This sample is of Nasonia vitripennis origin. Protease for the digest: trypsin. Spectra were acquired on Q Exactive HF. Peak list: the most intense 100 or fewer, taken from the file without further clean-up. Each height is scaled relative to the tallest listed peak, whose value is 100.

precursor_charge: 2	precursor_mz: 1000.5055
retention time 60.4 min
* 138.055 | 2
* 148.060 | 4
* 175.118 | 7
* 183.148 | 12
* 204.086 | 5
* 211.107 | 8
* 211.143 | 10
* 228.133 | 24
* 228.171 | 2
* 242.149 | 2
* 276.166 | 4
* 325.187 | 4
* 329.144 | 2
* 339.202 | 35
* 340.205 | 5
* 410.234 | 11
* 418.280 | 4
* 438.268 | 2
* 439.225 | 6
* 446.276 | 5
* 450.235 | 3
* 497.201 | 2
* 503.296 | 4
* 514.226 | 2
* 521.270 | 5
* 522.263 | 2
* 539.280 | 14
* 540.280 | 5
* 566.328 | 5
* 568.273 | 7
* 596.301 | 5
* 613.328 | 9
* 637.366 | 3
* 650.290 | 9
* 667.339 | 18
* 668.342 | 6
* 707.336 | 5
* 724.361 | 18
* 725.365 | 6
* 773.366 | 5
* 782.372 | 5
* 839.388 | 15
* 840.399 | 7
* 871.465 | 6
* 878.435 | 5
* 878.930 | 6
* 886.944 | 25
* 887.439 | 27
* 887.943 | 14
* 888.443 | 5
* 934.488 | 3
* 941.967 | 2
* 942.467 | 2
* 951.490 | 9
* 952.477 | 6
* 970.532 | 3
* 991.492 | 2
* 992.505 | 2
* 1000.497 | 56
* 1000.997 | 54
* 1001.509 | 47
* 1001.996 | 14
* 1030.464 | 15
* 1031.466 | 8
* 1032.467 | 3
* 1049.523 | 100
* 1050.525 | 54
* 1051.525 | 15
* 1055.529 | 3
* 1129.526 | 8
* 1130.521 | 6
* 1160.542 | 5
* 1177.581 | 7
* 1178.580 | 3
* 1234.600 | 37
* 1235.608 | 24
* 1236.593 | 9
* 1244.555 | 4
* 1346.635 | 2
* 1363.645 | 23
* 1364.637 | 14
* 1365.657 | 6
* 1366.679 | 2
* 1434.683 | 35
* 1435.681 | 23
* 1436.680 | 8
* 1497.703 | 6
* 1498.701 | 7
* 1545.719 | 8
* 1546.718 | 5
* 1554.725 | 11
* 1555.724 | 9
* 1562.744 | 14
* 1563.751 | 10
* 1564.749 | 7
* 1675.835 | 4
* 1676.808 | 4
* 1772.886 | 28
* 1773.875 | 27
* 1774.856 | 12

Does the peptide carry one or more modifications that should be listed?
No, there is none to report.

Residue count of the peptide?
A total of 18 residues.

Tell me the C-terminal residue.
Arginine, symbol R.

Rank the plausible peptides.
#1 VQPLQAEGQPLGDVEYTR (high, 99%)

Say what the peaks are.
175.118 = y(1), 183.148 = internal-PL-CO, 211.107 = b(2)-NH3, 211.143 = internal-PL, 228.133 = b(2), 242.149 = internal-LQ, 276.166 = y(2), 325.187 = b(3), 329.144 = internal-QAE, 339.202 = internal-QPL, 340.205 = internal-QPL isotope, 438.268 = b(4), 439.225 = y(3), 539.280 = internal-PLQAE, 540.280 = internal-PLQAE isotope, 566.328 = b(5), 568.273 = y(4), 596.301 = internal-PLQAEG, 637.366 = b(6), 667.339 = y(5), 668.342 = y(5) isotope, 773.366 = y(14)-NH3²⁺, 782.372 = y(6), 839.388 = y(7), 878.435 = y(16)-NH3²⁺, 878.930 = y(16)-NH3²⁺ isotope, 886.944 = y(16)²⁺, 887.439 = y(16)²⁺ isotope, 887.943 = y(16)²⁺ 2nd isotope, 888.443 = y(16)²⁺ 3rd isotope, 941.967 = y(17)-H2O²⁺, 942.467 = y(17)-H2O²⁺ isotope, 951.490 = b(9), 952.477 = y(8), 991.492 = p-H2O²⁺, 1049.523 = y(9), 1050.525 = y(9) isotope, 1051.525 = y(9) 2nd isotope, 1160.542 = y(10)-NH3, 1177.581 = y(10), 1178.580 = y(10) isotope, 1234.600 = y(11), 1235.608 = y(11) isotope, 1346.635 = y(12)-NH3, 1363.645 = y(12), 1364.637 = y(12) isotope, 1434.683 = y(13), 1435.681 = y(13) isotope, 1436.680 = y(13) 2nd isotope, 1545.719 = y(14)-NH3, 1546.718 = y(14)-NH3 isotope, 1562.744 = y(14), 1563.751 = y(14) isotope, 1564.749 = y(14) 2nd isotope, 1675.835 = y(15), 1772.886 = y(16), 1773.875 = y(16) isotope

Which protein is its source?
Disco-interacting protein 2 homolog A (A0A7M7H7J8), residues 1501 to 1518; it is shared, with other genes numbering 9.

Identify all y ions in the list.
y1, y2, y3, y4, y5, y6, y7, y8, y9, y10, y11, y12, y13, y14, y15 and y16.